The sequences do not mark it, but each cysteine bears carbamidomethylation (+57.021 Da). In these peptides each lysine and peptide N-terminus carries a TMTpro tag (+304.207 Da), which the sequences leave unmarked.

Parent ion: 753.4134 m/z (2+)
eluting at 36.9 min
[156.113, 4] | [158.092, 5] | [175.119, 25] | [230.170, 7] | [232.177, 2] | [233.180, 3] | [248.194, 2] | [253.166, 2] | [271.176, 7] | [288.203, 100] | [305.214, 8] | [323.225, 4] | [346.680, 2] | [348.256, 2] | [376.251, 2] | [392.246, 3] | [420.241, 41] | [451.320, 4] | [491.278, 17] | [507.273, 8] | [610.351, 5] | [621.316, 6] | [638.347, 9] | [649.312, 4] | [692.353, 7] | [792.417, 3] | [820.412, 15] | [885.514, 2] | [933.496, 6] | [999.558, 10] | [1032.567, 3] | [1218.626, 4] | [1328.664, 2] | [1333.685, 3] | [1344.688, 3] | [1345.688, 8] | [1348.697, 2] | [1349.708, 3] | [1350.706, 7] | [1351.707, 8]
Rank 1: SDNAQIVADIR 99%
Modified residues: only the fixed ones | Molecular formula: C57[13C]7H109N17[15N]2O22 | Theoretical neutral mass: 1504.8170 Da | Matched intensity: 64% | Bonds covered: 9 of 10 | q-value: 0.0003 | Protein: DNA-binding protein SMUBP-2 (Ighmbp2, Q9EQN5) | Protein's organism: Rattus norvegicus | Observed mass: 1504.812 Da | Order taken from the database: A8-D9
Marked peaks:
175.119 → y1
288.203 → y2
885.514 → y8
999.558 → y9
392.246 → b1
507.273 → b2
621.316 → b3
692.353 → b4
820.412 → b5
933.496 → b6
1032.567 → b7
1218.626 → b9
158.092 → y1-NH3
271.176 → y2-NH3
491.278 → y9-H2O++
792.417 → a5
305.214 → intact tag

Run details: The sample was prepared from Rattus norvegicus. Sample details: material: whole brain. The protein sample was treated with trypsin for digestion. Acquired on Orbitrap Fusion with HCD.